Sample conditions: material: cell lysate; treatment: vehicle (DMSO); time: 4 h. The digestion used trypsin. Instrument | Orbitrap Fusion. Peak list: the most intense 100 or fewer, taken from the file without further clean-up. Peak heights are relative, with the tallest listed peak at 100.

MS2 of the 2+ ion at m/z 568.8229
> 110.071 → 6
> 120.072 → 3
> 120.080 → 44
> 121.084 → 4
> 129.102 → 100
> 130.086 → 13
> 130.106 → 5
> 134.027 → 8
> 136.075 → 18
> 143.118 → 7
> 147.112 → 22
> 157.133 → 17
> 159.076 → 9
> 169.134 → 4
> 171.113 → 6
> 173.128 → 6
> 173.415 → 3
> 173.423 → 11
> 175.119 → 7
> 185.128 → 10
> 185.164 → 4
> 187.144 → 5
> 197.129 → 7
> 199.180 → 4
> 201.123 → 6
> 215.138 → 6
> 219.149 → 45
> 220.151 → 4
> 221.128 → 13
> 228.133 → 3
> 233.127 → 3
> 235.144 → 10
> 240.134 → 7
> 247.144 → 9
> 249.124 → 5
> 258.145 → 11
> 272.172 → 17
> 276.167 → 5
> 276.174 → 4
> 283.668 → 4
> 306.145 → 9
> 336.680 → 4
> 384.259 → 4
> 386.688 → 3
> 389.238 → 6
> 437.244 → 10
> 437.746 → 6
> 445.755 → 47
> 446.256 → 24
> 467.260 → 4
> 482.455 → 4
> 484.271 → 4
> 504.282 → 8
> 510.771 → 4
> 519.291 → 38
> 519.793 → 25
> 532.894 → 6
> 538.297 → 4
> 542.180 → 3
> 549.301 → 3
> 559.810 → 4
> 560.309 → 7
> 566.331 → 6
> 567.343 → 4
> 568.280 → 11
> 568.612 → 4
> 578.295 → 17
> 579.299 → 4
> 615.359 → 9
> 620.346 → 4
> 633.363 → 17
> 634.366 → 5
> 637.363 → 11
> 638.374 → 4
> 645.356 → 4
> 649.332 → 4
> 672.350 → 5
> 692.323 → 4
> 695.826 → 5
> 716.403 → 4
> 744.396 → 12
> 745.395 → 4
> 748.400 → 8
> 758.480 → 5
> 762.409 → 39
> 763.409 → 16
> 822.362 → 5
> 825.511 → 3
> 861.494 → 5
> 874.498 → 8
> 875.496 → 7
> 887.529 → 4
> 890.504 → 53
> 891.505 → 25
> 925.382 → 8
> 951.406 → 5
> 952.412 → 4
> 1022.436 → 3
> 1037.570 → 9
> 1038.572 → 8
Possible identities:
* VFKEMLIEK - firm, 99%
Modified residues: none | Molecular formula: C53H89N11O14S | Theoretical neutral mass: 1135.6311 Da | Precursor error: +0.1 ppm | Bonds covered: 7 of 8
Peak annotations:
- 147.112: y1+
- 389.238: y3+
- 633.363: y5+
- 762.409: y6+
- 890.504: y7+
- 445.755: y7++
- 1037.570: y8+
- 519.291: y8++
- 247.144: b2+
- 504.282: b4+
- 748.400: b6+
- 861.494: b7+
- 129.102: y1-H2O+
- 130.086: y1-NH3+
- 258.145: y2-H2O+
- 615.359: y5-H2O+
- 744.396: y6-H2O+
- 437.244: y7-NH3++
- 510.771: y8-NH3++
- 219.149: a2+
- 559.810: precursor-H2O++
- 560.309: precursor-NH3++
- 120.080: F immonium
- 121.084: F immonium isotope
- 130.106: y1-H2O+ isotope
- 220.151: a2+ isotope
- 437.746: y7-NH3++ isotope
- 446.256: y7++ isotope
- 519.793: y8++ isotope
- 634.366: y5+ isotope
- 745.395: y6-H2O+ isotope
- 763.409: y6+ isotope
- 891.505: y7+ isotope
- 1038.572: y8+ isotope